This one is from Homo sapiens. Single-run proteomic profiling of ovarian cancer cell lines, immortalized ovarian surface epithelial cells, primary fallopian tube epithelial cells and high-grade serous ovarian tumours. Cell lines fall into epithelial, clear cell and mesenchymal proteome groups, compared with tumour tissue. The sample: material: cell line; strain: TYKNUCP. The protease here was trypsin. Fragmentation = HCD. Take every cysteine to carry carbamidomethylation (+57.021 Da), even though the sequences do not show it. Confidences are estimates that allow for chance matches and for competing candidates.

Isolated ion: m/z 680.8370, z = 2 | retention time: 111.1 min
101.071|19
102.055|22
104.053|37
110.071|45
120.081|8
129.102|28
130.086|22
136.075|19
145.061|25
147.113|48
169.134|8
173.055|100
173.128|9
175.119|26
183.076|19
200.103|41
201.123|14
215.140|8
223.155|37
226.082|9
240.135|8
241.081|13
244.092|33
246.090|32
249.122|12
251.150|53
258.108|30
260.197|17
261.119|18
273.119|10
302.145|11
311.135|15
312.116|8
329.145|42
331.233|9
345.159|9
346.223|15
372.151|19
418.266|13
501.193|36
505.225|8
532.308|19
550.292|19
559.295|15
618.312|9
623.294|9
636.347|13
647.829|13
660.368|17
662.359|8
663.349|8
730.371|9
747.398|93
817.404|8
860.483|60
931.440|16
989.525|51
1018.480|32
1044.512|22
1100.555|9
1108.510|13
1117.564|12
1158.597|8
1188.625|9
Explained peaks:
mz,ion
101.071,Q immonium
102.055,E immonium
129.102,y1-H2O
130.086,y1-NH3
145.061,a1
147.113,y1
173.055,b1
173.128,internal-LS-CO
200.103,internal-AQ
201.123,internal-LS
226.082,b2-H2O
244.092,b2
258.108,internal-QE
260.197,y2
273.119,internal-NSA
311.135,internal-AQE-H2O
329.145,internal-AQE
331.233,y3
372.151,b3
418.266,y4
501.193,b4
532.308,y5
550.292,y10-H2O^2
559.295,y10^2
660.368,y6
730.371,y7-NH3
747.398,y7
860.483,y8
989.525,y9
1100.555,y10-NH3
1188.625,y11
Likeliest peptide: (carb)-EAQELSQNSAIK (prob. 0.99)
PTMs: carbamylation on the N-terminus | Formula: C55H93N17O23 | Precursor error: -2.6 ppm | Matched intensity: 60% | Bonds covered: 11 of 11 | From protein: Nucleolar RNA helicase 2 (DDX21, Q9NR30) | Protein positions: 450-461